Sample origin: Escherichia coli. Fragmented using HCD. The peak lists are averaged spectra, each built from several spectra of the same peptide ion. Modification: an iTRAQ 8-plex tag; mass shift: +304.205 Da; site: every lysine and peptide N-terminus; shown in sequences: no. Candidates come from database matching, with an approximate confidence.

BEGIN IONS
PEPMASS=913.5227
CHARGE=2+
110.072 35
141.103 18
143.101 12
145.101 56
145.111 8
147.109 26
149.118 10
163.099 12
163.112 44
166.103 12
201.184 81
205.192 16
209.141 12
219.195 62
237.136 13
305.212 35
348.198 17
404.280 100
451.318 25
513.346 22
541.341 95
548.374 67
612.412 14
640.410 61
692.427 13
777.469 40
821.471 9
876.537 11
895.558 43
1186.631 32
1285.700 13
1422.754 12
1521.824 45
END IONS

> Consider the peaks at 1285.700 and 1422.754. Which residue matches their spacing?
The separation is 137.054, consistent with histidine (H) at residue mass 137.059.

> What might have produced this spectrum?
* VHVHVEEGSPK	0.99

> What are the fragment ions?
| m/z | ion |
|---|---|
| 404.280 | b1 |
| 541.341 | b2 |
| 548.374 | y2 |
| 640.410 | b3 |
| 777.469 | b4 |
| 305.212 | cleaved tag |
| 110.072 | imm(H) |
| 1186.631 | y8 |
| 451.318 | y1 |
| 513.346 | a2 |
| 612.412 | a3 |
| 237.136 | HV internal |
| 692.427 | y4 |
| 1285.700 | y9 |
| 209.141 | HV-CO internal |
| 1422.754 | y10 |
| 876.537 | b5 |
| 821.471 | y5 |

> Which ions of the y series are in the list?
y1, y2, y4, y5, y8, y9 and y10.

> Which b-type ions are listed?
b1, b2, b3, b4 and b5.

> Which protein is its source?
Universal stress protein F (uspF, P37903), residues 86 to 96.

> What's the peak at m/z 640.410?
m/z 640.410 represents b3, namely the first 3 residues (VHV), charge 1+.